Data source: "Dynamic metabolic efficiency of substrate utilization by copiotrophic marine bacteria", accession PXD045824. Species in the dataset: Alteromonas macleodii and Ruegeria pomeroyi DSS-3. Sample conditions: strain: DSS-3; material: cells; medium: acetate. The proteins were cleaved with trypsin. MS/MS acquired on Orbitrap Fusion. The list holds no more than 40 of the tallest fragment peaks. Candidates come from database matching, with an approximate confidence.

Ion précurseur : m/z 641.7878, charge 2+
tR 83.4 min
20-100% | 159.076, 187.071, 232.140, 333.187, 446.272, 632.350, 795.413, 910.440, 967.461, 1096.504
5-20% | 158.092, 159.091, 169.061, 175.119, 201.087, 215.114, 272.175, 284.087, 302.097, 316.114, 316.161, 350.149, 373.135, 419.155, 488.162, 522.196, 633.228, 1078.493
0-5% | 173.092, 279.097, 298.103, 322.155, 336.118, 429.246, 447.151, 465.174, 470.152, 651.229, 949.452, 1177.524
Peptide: DAEGDYWITGR 0.99
Formula: C56H79N15O20
Intensity explained: 96%
Cleavages seen: 9 of 10
Protein match: Acetyl-coenzyme A synthetase (acs, Q5LSF5)
Residues whose order the peaks leave open: D1-A2
Fragment annotation: 175.119 [y_1], 232.140 [y_2], 333.187 [y_3], 446.272 [y_4], 632.350 [y_5], 795.413 [y_6], 910.440 [y_7], 967.461 [y_8], 1096.504 [y_9], 187.071 [b_2], 316.114 [b_3], 373.135 [b_4], 488.162 [b_5], 651.229 [b_6], 158.092 [y_1-17], 215.114 [y_2-17], 316.161 [y_3-17], 429.246 [y_4-17], 949.452 [y_8-18], 1078.493 [y_9-18], 169.061 [b_2-18], 298.103 [b_3-18], 470.152 [b_5-18], 159.076 [a_2], 173.092 [AE-28 internal], 201.087 [AE internal], 279.097 [DY internal], 284.087 [EGD-18 internal], 302.097 [EGD internal], 322.155 [YW-28 internal], 336.118 [GDY internal], 350.149 [YW internal], 465.174 [DYW internal], 522.196 [GDYW internal], 159.091 [Imm-W]